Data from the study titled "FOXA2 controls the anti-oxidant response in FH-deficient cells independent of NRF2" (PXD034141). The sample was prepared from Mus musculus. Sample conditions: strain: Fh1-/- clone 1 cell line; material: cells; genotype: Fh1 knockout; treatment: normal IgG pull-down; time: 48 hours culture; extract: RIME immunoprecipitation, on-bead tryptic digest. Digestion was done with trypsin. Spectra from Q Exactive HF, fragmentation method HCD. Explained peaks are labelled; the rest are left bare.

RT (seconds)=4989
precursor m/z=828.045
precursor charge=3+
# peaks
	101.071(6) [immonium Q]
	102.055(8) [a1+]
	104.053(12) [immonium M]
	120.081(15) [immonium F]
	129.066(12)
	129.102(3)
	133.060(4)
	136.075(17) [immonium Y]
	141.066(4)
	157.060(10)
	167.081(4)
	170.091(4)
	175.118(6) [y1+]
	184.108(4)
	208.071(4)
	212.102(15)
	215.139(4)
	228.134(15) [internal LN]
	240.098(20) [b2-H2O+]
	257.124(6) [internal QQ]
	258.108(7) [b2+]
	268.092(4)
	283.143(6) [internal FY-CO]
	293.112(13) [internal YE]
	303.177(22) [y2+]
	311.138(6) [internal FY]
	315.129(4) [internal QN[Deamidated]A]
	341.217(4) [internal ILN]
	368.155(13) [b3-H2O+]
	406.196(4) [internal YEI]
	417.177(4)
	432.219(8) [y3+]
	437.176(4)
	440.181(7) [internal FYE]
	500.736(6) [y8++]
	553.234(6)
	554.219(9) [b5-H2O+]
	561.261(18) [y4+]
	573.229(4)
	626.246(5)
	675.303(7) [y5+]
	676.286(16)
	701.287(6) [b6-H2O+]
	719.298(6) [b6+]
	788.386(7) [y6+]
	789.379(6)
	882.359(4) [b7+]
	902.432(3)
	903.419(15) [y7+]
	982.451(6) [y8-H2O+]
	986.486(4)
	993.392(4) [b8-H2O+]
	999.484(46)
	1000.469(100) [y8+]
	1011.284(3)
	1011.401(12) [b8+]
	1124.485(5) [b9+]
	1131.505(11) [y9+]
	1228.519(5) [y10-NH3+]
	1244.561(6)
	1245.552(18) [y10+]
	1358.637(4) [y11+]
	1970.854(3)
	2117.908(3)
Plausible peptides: {"EQQN[Deamidated]AFYEILNMPN[Deamidated]LNEEQR": "55%", "EQQN[Deamidated]AFYEILNMPNLN[Deamidated]EEQR": "40%"}
Protein's organism: Staphylococcus aureus